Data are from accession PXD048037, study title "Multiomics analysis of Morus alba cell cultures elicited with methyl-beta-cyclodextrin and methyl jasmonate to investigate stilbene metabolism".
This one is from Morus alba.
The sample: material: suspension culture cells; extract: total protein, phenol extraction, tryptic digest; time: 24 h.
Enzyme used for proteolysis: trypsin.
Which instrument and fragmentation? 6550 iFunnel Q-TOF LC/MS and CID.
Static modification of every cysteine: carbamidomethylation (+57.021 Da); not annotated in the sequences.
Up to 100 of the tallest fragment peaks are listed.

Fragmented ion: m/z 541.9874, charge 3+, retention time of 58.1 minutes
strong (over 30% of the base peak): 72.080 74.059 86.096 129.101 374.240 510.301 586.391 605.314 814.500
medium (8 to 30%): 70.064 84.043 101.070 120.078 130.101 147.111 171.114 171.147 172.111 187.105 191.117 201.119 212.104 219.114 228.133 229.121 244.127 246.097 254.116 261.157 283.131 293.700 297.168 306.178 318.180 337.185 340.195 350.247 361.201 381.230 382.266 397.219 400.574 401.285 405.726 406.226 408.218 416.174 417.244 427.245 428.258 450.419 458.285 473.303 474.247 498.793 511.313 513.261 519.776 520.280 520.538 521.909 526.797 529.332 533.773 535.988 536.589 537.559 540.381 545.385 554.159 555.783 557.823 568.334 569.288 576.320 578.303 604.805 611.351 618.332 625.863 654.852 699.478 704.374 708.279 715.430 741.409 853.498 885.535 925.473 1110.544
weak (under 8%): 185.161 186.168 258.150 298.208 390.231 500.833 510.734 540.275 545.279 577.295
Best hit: KGGPGITQADLLVINK
Certainty: very strong
Elemental formula: C72H126N20O22
Calculated monoisotopic mass: 1622.9356 Da
Matched intensity: 50%
Bond coverage: 12 of 15
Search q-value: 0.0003
Neutral mass: 1622.940 Da
Assigned peaks:
147.111  y_1
74.059  y_1^2
261.157  y_2
374.240  y_3
473.303  y_4
586.391  y_5
293.700  y_5^2
699.478  y_6
350.247  y_6^2
814.500  y_7
885.535  y_8
557.823  y_10^2
340.195  b_4
397.219  b_5
510.301  b_6
611.351  b_7
306.178  b_7^2
405.726  b_9^2
925.473  b_10
519.776  b_11^2
576.320  b_12^2
625.863  b_13^2
129.101  y_1-18
244.127  y_2-17
498.793  y_9-17^2
361.201  b_8-18^2
535.988  precursor-18^3
171.114  int(GI)
212.104  int(GGP)
228.133  int(IN)
416.174  int(TQAD)
70.064  immonium P
72.080  immonium V
84.043  immonium Q-17
86.096  immonium L/I
101.070  immonium Q
406.226  b_9^2+i